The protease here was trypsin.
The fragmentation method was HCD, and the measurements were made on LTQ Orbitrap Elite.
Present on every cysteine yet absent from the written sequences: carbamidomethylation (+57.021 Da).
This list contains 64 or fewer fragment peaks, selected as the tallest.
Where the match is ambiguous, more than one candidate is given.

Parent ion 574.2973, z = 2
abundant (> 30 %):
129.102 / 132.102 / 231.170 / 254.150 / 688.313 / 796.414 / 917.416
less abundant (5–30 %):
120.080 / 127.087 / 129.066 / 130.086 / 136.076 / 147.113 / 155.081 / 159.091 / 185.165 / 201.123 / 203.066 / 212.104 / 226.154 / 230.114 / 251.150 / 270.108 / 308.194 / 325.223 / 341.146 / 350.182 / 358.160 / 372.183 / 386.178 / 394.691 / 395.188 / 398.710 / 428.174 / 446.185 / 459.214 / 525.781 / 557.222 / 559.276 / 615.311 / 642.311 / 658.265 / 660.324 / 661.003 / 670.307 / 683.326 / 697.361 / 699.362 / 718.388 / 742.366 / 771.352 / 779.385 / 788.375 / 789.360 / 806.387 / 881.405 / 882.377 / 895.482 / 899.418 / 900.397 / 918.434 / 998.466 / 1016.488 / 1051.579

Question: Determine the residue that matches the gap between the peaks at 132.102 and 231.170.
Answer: The separation is 99.068, consistent with valine (V) at residue mass 99.068.

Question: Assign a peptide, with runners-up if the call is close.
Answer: SDKDLETQVI
Posterior probability: 0.99
Alternatives: nothing close

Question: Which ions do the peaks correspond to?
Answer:
y(1): 132.102
b(2): 203.066
y(2): 231.170
int(DLE): 358.160
b(7)-18(2+): 386.178
b(7)(2+): 395.188
b(4)-18: 428.174
b(4): 446.185
b(8)(2+): 459.214
b(5): 559.276
b(6)-18: 670.307
b(6): 688.313
b(7)-18: 771.352
b(7): 789.360
b(8)-18: 899.418
b(8)-17: 900.397
b(8): 917.416
b(9): 1016.488

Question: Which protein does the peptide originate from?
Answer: Microtubule-associated protein RP/EB family member 2 (MAPRE2, Q15555), residues 236 to 245.

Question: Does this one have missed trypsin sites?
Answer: Missed cleavages: 1; C-terminal to K3.